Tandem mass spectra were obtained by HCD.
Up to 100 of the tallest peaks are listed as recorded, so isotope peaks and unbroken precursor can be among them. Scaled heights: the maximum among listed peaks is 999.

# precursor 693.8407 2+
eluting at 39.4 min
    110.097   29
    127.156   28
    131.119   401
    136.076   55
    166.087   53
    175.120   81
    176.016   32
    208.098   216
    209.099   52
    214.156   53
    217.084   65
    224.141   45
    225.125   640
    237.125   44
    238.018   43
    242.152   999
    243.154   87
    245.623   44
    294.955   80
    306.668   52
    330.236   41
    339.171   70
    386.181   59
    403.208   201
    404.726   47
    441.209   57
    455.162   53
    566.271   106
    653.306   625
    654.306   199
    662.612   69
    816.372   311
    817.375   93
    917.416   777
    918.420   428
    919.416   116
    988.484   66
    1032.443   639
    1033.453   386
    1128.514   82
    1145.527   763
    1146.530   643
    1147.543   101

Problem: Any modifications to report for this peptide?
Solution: The answer is no.

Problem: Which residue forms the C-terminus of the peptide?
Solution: Arginine (R).

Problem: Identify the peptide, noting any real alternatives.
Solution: IQIDTYSYNNR, probability 99%

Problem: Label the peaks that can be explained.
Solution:
- immonium Y, 136.076
- y1, 175.120
- a2, 214.156
- internal DT, 217.084
- b2-H2O, 224.141
- b2-NH3, 225.125
- b2, 242.152
- b2 13C, 243.154
- y3-NH3, 386.181
- y3, 403.208
- y4, 566.271
- y5, 653.306
- y5 13C, 654.306
- y6, 816.372
- y6 13C, 817.375
- y7, 917.416
- y7 13C, 918.420
- y7 13C2, 919.416
- y8, 1032.443
- y8 13C, 1033.453
- y9-NH3, 1128.514
- y9, 1145.527
- y9 13C, 1146.530
- y9 13C2, 1147.543

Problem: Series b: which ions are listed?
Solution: b2.

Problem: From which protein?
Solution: Grainyhead-like protein 2 homolog (GRHL2, Q6ISB3), residues 391 to 401.

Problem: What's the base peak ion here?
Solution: Peak m/z 242.152 -> b2: the first 2 residues (IQ), charge 1+.